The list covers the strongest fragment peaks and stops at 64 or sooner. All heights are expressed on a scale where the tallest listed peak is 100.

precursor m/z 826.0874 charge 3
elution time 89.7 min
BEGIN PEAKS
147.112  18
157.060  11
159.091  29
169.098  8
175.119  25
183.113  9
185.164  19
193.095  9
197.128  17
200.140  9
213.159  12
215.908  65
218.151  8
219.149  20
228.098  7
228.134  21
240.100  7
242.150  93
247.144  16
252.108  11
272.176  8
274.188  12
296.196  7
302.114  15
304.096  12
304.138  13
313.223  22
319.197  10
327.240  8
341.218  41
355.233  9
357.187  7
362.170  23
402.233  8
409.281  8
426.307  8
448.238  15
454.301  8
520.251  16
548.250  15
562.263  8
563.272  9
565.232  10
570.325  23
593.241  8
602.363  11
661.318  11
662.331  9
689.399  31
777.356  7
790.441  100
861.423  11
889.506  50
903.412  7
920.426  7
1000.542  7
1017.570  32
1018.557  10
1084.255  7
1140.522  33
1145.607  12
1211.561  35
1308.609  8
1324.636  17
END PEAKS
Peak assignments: 175.12 -> y1 +R; 274.19 -> y2 +V; 602.36 -> y5 +NTL; 689.40 -> y6 +S; 790.44 -> y7 +T; 889.51 -> y8 +V; 1017.57 -> y9 +Q; 247.14 -> b2 +VF; 362.17 -> b3 +D; 548.25 -> b4 +W; 861.42 -> b7 +IEA; 1000.54 -> y9-NH3; 219.15 -> a2; 562.26 -> internal FDWI; 159.09 -> imm W
Best hit: VFDWIEANLNEQQVTSNTLVR
Est. probability: 99%
Modifications: none | Molecular formula: C109H170N30O36 | Monoisotopic mass: 2475.2394 Da | Precursor error: +0.4 ppm | Intensity explained: 34% | Backbone bonds with an ion: 11 of 20 | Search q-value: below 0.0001 | Protein: Eukaryotic translation initiation factor 4 gamma 1 (EIF4G1, F1MX04) | Location: 1467-1487 | Observed mass: 2475.240 Da

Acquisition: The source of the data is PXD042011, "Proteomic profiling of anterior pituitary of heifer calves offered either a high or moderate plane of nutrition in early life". Organism of origin: Bos taurus. Sample conditions: material: anterior pituitary; time: 21 weeks of age. Protein cleavage by trypsin. Instrument: Q Exactive HF (fragmentation by HCD).